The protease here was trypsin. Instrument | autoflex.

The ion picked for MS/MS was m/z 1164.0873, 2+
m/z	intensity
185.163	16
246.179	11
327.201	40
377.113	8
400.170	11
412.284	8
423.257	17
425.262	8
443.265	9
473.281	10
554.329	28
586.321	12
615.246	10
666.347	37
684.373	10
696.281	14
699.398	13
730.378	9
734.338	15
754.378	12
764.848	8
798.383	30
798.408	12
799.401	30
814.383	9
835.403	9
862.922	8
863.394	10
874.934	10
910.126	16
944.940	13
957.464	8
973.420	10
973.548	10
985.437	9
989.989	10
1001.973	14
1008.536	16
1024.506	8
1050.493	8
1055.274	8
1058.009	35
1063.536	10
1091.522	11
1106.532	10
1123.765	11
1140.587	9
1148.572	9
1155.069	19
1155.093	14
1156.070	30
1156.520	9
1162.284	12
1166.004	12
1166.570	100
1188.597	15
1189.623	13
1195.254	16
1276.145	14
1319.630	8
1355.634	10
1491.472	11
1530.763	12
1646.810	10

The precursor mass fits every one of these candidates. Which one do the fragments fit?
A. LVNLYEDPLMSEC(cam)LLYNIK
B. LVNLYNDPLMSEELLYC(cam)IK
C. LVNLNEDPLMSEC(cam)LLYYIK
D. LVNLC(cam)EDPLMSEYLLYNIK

LVNLNEDPLMSEC(cam)LLYYIK, candidate C.

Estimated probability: 0.99
Interpreted peaks:
ion	m/z
y3 +YIK	423.257
y4 +Y	586.321
y5 +L	699.398
y9	1188.597
y10 +M	1319.630
y17++	1058.009
b3 +LVN	327.201
b5 +LN	554.329
b7 +ED	798.408
b9 +PL	1008.536
b12 +MSE	1355.634
y13-NH3++	814.383
b6-NH3	666.347
a2	185.163
precursor-H2O++	1155.093
int SEC(cam)	377.113